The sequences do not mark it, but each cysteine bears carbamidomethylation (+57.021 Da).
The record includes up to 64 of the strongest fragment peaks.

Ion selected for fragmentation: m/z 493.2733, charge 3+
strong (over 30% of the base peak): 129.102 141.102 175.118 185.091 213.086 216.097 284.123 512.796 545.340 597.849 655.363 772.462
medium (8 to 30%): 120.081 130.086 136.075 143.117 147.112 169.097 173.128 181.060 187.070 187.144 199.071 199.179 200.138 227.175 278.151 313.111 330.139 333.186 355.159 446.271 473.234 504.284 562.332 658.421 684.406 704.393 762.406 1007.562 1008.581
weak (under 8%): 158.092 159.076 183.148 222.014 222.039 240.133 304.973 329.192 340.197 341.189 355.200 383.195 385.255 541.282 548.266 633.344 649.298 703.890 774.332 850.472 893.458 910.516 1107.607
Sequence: APDAVPSRPTTPLR
Match confidence: 99%
Cleavages seen: 8 of 13
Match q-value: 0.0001
Protein: PAS domain containing repressor 1 (Pasd1, J9JI72)
Residues: 466-479
Protein's organism: Mus musculus
Order not fixed by the main ion series: P6-R8, P9-T11, P12-L13
Identified fragments: 512.796 y9²⁺, 655.363 y12²⁺, 175.118 y1, 213.086 int PD, 284.123 b3, 597.849 y11²⁺, 141.102 a2, 185.091 int PS, 684.406 y6, 504.284 y9-NH3²⁺, 562.332 y10²⁺, 1007.562 y9-NH3, 187.070 int DA, 355.159 b4, 169.097 b2, 158.092 y1-NH3, 703.890 y13²⁺, 910.516 y8-NH3, 159.076 int DA-CO, 341.189 int PSR, 383.195 int PDAV, 385.255 y3

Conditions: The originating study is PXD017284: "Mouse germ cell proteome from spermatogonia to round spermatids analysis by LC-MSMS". Species: Mus musculus. Lysis in urea/thiourea/SDS buffer, DTT reduction, IAM alkylation, trypsin digestion; high-pH reversed-phase fractionation into five fractions; Ultimate 3000 nanoLC with Q Exactive HF data-dependent MS/MS. Conditions of this sample: material: male germ cells; fraction: fraction 3. Enzymatic digestion was performed using trypsin. Peptides were fragmented with HCD and the spectra were recorded on Q Exactive HF.